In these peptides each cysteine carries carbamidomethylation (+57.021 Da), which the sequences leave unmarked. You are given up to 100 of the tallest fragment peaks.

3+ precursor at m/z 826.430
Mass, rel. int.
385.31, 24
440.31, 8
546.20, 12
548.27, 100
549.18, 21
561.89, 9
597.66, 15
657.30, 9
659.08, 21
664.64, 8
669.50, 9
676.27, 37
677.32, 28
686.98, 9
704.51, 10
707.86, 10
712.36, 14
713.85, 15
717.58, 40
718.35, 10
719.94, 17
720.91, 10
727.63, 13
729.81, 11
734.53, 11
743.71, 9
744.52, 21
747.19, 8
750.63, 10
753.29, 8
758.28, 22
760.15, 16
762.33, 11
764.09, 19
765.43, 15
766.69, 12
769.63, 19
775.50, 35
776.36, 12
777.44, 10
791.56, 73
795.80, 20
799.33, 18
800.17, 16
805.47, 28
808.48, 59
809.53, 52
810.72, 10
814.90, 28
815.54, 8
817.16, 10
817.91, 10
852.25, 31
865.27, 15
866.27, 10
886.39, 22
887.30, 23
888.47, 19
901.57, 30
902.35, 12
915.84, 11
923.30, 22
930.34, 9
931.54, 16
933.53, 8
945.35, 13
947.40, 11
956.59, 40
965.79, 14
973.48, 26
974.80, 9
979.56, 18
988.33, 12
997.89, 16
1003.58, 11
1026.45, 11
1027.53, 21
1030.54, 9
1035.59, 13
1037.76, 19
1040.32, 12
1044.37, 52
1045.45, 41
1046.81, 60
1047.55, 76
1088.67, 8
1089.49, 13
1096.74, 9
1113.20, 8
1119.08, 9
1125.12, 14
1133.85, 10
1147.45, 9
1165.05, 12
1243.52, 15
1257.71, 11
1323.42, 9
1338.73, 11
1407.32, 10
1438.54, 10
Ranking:
1. VIGDVIDNFAPTAEM(+15.99)LVQYPIR: 99%
Chemical formula: C112H177N27O34S
Theoretical neutral mass: 2476.2672 Da
Explained intensity: 36%
Species: Ceratopteris richardii
Order taken from the database: V1-D7, N8-F9, P11-A13, M15-L16, Y19-R22
Fragment assignments:
548.27 y4
676.27 y5 +Q
775.50 y6 +V
1035.59 y8 +M(+15.99)L
717.58 y12++
712.36 b7
973.48 b9 +NF
1044.37 b10 +A
657.30 b13++ +PTA
852.25 b16++ +EM(+15.99)L
901.57 b17++ +V
965.79 b18++ +Q
808.48 b8-H2O
1027.53 b10-NH3
385.31 y3 or b4
956.59 b18-H2O++ or b9-NH3
1046.81 b19++ or y18++
549.18 y4 M+1
776.36 y6 M+1
1045.45 b10 M+1

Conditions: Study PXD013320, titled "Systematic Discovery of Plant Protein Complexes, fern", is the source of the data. Source organism: Ceratopteris richardii. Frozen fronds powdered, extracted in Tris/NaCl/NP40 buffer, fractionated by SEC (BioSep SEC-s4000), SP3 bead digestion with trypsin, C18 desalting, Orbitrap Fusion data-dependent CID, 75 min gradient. Recorded for this sample: run type: fraction series; material: frond extract; extract: native extract, size exclusion chromatography. Proteins were digested with trypsin. Measurements were performed with Orbitrap Fusion as the instrument. Fragments were measured at unit resolution, so match them within 0.5 m/z.